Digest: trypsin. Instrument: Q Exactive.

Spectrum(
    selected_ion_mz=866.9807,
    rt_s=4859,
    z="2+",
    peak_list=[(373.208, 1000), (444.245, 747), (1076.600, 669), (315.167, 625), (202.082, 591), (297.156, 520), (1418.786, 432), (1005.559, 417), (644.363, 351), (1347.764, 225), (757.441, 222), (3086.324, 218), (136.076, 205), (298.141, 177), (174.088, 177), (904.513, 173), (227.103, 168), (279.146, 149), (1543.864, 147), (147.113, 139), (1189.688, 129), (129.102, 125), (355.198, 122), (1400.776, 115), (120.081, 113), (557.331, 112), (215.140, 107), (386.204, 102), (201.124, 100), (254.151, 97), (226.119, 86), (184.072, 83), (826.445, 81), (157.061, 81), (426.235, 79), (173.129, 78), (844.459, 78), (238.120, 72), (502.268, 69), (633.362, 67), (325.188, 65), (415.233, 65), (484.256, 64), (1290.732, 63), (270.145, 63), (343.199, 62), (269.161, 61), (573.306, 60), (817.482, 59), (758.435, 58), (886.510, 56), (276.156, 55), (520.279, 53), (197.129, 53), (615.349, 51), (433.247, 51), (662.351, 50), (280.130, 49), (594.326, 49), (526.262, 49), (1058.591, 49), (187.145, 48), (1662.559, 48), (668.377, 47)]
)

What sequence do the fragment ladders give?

Precursor record: m/z 866.9807 | charge 2+ | neutral mass 1731.947 Da.

For the y series, read from the C-terminus and start from water plus a proton (19.018):
y1 147.113: +128.095 = K
y2 276.156: +129.043 = E
y3 373.208: +97.052 = P
y4 444.245: +71.037 = A
y5 557.331: +113.086 = L/I
y6 644.363: +87.032 = S
y7 757.441: +113.078 = L/I
y8 904.513: +147.072 = F
y9 1005.559: +101.046 = T
y10 1076.600: +71.041 = A
y11 1189.688: +113.088 = L/I
y12 1290.732: +101.044 = T
y13 1347.764: +57.032 = G
y14 1418.786: +71.022 = A
Step from the final y ion to the whole peptide (MH+): 314.17 = perhaps K + W (order unknown)

Start at 1.007 (a proton) and follow the b series from the N-terminus:
b2 202.082: +201.075 = perhaps N + S (order unknown)
b3 315.167: +113.085 = L/I
b4 386.204: +71.037 = A

These steps get as far as [gap 201.075]LAGTLATFLSLAPEK, leaving the gaps open. Mass does not tell L from I, so L stands for either.

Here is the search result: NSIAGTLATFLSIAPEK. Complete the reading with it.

201.075: NS, 201.075 by calculation
The peptide's calculated mass is 1731.941 Da.

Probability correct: 99%
Peaks accounted for:
y1 147.113
y2 276.156
y3 373.208
y4 444.245
y5 557.331
y6 644.363
y7 757.441
y8 904.513
y9 1005.559
y10 1076.600
y11 1189.688
y12 1290.732
y13 1347.764
y14 1418.786
b2 202.082
b3 315.167
b4 386.204
y1-H2O 129.102
y3-H2O 355.198
y4-H2O 426.235
y8-H2O 886.510
y10-H2O 1058.591
y14-H2O 1400.776
b2-H2O 184.072
b3-H2O 297.156
b3-NH3 298.141
b6-H2O 526.262
a2 174.088
internal SI-CO 173.129
internal TL-CO 187.145
internal TL-H2O 197.129
internal SI 201.124
internal TL 215.140
internal PE 227.103
internal IAGT 343.199
internal LATF 433.247
Imm-F 120.081